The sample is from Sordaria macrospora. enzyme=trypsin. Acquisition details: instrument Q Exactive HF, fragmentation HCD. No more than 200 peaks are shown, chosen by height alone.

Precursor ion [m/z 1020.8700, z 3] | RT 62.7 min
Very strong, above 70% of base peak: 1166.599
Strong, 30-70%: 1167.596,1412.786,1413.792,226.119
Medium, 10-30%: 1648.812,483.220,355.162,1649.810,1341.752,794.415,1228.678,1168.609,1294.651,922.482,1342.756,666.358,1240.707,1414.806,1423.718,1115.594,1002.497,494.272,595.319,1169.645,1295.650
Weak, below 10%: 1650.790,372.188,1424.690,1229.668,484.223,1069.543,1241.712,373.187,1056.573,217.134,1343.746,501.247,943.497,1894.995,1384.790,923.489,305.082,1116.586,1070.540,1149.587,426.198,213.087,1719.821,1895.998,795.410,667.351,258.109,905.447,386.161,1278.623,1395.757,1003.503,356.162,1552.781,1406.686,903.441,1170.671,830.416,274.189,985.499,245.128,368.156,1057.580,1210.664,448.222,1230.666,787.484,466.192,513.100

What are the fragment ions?
274.189 = y_2 | 494.272 = y_4 | 595.319 = y_5 | 666.358 = y_6 | 794.415 = y_7 | 922.482 = y_8 | 1069.543 = y_9 | 1166.599 = y_10 | 1294.651 = y_11 | 1423.718 = y_12 | 1648.812 = y_14 | 1719.821 = y_15 | 903.441 = b_10 | 1002.497 = b_11 | 1115.594 = b_12 | 1228.678 = b_13 | 1341.752 = b_14 | 1412.786 = b_15 | 1894.995 = b_19 | 905.447 = y_8-NH3 | 1149.587 = y_10-NH3 | 1406.686 = y_12-NH3 | 1210.664 = b_13-H2O | 1384.790 = a_15 | 213.087 = internal PD | 217.134 = internal PF-CO | 226.119 = internal PQ | 245.128 = internal PF | 258.109 = internal QE | 355.162 = internal PQE | 373.187 = internal QPF | 426.198 = internal APQE | 483.220 = internal PQEQ | 501.247 = internal QPFQ | 356.162 = internal PQE 13C | 484.223 = internal PQEQ 13C | 923.489 = y_8 13C | 1003.503 = b_11 13C | 1070.540 = y_9 13C | 1167.596 = y_10 13C | 1168.609 = y_10 13C2 | 1295.650 = y_11 13C | 1342.756 = b_14 13C | 1413.792 = b_15 13C | 1414.806 = b_15 13C2 | 1649.810 = y_14 13C | 1895.998 = b_19 13C

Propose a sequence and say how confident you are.
ATPDGLGPHGVLLLAPQEQPFQQATGYVR
Posterior probability: 99%

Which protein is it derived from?
alcohol dehydrogenase (SMACR_05994, A0A8S8ZUQ5), residues 238 to 266.

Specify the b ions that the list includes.
b10, b11, b12, b13, b14, b15 and b19.